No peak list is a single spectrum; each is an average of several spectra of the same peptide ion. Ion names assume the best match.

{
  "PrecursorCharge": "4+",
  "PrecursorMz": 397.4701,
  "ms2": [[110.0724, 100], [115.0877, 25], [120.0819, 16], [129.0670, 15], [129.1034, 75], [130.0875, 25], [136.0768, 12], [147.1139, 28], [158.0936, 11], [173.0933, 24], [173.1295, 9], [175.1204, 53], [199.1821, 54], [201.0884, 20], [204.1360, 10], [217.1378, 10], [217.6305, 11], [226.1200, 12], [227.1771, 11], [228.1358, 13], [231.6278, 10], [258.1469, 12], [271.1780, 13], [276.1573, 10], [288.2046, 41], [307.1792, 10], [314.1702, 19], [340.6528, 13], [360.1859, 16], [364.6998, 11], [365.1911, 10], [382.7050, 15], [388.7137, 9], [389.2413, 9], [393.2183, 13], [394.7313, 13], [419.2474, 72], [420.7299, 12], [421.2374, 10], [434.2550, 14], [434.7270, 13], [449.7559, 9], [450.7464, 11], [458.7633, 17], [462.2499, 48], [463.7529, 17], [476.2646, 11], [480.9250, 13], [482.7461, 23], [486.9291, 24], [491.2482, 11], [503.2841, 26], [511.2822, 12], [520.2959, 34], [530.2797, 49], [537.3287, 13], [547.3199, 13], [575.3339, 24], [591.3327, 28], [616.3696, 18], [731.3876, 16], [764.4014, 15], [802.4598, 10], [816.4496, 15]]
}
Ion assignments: 110.0724 [immonium H], 419.2474 [y3], 175.1204 [y1], 530.2797 [b4-NH3], 288.2046 [y2], 520.2959 [y4], 591.3327 [y5], 486.9291 [y12 3+], 120.0819 [immonium F], 271.1780 [y2-NH3], 393.2183 [prec-NH3 4+], 364.6998 [y6 2+], 158.0936 [y1-NH3], 421.2374 [y7 2+], 365.1911 [b6-NH3 2+]
Top candidate: KFDRQALHATMLR
Certainty: secure
Chemical formula: C69H115N23O18S
Matched intensity: 36%
Protein match: Ribosomal large subunit pseudouridine synthase D (rluD, P33643)
Protein positions: 273-285

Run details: The material is from Escherichia coli. Spectra were acquired by HCD fragmentation.